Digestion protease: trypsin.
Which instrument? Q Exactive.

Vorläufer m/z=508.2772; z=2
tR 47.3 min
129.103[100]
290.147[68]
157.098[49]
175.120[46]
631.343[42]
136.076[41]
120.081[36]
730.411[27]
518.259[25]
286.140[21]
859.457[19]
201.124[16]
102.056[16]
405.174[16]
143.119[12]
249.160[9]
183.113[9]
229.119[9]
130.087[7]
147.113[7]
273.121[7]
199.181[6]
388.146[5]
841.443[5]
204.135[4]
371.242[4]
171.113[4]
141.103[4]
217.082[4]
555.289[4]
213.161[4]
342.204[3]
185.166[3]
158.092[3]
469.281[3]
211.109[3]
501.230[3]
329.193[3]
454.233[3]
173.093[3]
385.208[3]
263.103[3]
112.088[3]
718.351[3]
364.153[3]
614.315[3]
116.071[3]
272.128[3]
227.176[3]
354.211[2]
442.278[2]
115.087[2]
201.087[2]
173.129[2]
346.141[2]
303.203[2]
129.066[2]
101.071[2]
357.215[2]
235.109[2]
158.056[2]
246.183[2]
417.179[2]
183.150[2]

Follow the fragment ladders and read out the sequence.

The precursor has m/z 508.2772 and charge 2+, which gives a neutral mass of 1014.540 Da.

Start at 19.018 (water plus a proton) and follow the y series from the C-terminus:
y1 175.120: +156.102 = R
y2 290.147: +115.027 = D
y3 405.174: +115.027 = D
y4 518.259: +113.085 = L/I
y5 631.343: +113.084 = L/I
y6 730.411: +99.068 = V
y7 859.457: +129.046 = E
The whole peptide (MH+) lies 156.09 above the last y ion, matching a gap, perhaps R, or G + V

b-ion series, N-terminus onward, starting at 1.007 (a proton):
b ion 157.098: +156.091 = a gap, perhaps R, or G + V
b ion 286.140: +129.042 = E
b ion 385.208: +99.068 = V

These singly charged ions give only part of the sequence: <156.091>EVLLDDR. Read L as L or I.

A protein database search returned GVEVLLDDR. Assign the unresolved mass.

Gap 156.091 -> GV (156.090)
The peptide's calculated mass is 1014.535 Da.

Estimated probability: 99%
Annotation: 102.056 -> imm. E, 112.088 -> imm. R-NH3, 129.103 -> a2, 157.098 -> b2, 158.092 -> y1-NH3, 175.120 -> y1, 185.166 -> internal VL-CO, 199.181 -> internal LL-CO, 201.124 -> internal VE-CO, 211.109 -> internal VE-H2O, 213.161 -> internal VL, 227.176 -> internal LL, 229.119 -> internal VE, 273.121 -> y2-NH3, 286.140 -> b3, 290.147 -> y2, 342.204 -> internal EVL, 357.215 -> a4, 385.208 -> b4, 388.146 -> y3-NH3, 405.174 -> y3, 501.230 -> y4-NH3, 518.259 -> y4, 614.315 -> y5-NH3, 631.343 -> y5, 730.411 -> y6, 859.457 -> y7